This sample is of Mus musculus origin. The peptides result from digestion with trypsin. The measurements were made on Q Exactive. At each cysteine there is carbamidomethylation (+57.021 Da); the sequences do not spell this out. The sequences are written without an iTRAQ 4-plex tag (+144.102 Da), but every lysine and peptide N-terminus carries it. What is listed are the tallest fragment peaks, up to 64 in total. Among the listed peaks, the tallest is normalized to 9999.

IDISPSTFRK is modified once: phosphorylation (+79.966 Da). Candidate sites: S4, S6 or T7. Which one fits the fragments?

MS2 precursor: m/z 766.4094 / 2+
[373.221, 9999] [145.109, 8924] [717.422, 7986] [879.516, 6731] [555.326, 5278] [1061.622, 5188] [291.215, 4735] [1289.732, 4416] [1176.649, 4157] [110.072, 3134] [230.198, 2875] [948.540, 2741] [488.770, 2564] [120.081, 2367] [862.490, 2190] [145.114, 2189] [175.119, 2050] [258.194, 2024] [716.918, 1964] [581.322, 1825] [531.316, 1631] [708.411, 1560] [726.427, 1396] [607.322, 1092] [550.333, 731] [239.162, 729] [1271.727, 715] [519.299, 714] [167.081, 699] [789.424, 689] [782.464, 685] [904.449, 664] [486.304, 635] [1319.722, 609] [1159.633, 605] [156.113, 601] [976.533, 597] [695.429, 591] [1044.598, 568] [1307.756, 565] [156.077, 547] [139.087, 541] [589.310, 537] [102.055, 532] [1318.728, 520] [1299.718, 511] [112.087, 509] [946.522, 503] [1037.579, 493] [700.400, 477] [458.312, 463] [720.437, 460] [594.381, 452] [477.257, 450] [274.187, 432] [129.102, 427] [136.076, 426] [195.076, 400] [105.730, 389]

The ion evidence from y5 at 782.464 and y6 at 879.516 matches a modified S4 and not a modification on S6. S4 accounts for y4 at 695.429, y5 at 782.464 and y6 at 879.516, which T7 cannot do. The residue carrying it is S4: IDIS(ph)PSTFRK.

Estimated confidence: 99%
Peaks accounted for:
| m/z | ion |
|---|---|
| 112.09 | imm. R-17 |
| 120.08 | imm. F |
| 145.11 | tag ion |
| 230.20 | a1 |
| 258.19 | b1 |
| 274.19 | y1-17 |
| 291.22 | y1 |
| 373.22 | b2 |
| 458.31 | a3 |
| 486.30 | b3 |
| 531.32 | y8-98^2 |
| 555.33 | b4-98 |
| 589.31 | internal PSTFR |
| 594.38 | y3 |
| 695.43 | y4 |
| 717.42 | parent-98^2 |
| 782.46 | y5 |
| 862.49 | y6-17 |
| 879.52 | y6 |
| 948.54 | y7-98 |
| 1061.62 | y8-98 |
| 1176.65 | y9-98 |